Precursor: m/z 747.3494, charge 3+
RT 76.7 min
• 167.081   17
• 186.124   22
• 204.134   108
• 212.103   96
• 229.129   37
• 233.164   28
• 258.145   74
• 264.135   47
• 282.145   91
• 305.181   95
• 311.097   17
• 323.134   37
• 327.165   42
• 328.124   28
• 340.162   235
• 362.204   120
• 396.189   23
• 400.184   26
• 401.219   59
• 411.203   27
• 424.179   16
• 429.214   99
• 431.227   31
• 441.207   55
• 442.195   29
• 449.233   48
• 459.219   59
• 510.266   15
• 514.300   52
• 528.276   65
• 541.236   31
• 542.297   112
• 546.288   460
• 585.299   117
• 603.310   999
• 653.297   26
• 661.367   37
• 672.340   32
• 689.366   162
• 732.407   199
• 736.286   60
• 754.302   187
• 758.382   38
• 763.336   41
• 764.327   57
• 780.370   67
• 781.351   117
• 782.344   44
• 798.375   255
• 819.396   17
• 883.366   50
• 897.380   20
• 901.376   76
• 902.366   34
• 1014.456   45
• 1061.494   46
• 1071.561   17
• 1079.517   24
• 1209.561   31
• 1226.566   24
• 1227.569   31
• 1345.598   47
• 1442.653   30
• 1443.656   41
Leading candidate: SGLSNPNQPPSFLFC(+47.98)GPSGTGK
Probability correct: 90%
Not ruled out: none found
Calculated monoisotopic mass: 2239.0215 Da
Precursor mass error: +2.2 ppm
Cleavages seen: 14 of 21
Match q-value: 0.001
Precursor neutral mass: 2239.026 Da
Interpreted peaks: y7 = 603.310 | y6 = 546.288 | b8 = 798.375 | internal-PNQ = 340.162 | y8 = 754.302 | internal-PPSFLF = 689.366 | y4 = 362.204 | b8-NH3 = 781.351 | y7-H2O = 585.299 | internal-PPSFL = 542.297 | y2 = 204.134 | internal-PPSF = 429.214 | internal-NP = 212.103 | y3 = 305.181 | internal-PPS = 282.145 | y9 = 901.376 | b3 = 258.145 | b8-H2O = 780.370 | y6-H2O = 528.276 | y8-H2O = 736.286 | b5 = 459.219 | b5-H2O = 441.207 | y9-H2O = 883.366 | y5 = 449.233 | y13 = 1345.598 | internal-PPS-H2O = 264.135 | b11-H2O = 1061.494 | y10 = 1014.456 | b4-H2O = 327.165 | y14 M+1 = 1443.656 | y5-H2O = 431.227 | b12-NH3 = 1209.561 | b12 M+1 = 1227.569 | y14 = 1442.653 | b5-NH3 = 442.195 | b7-NH3 = 653.297 | internal-PSGTG = 400.184 | b11 = 1079.517 | b12 = 1226.566 | y2-H2O = 186.124

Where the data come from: Source organism: Sordaria macrospora. Sample details: strain: R19027 (wild type); genotype: wild type; genome: PRJNA391581; material: mycelium; time: 7 days; medium: BMM liquid medium; method: trypsin digestion, pH 8. Digestion of the proteins employed trypsin.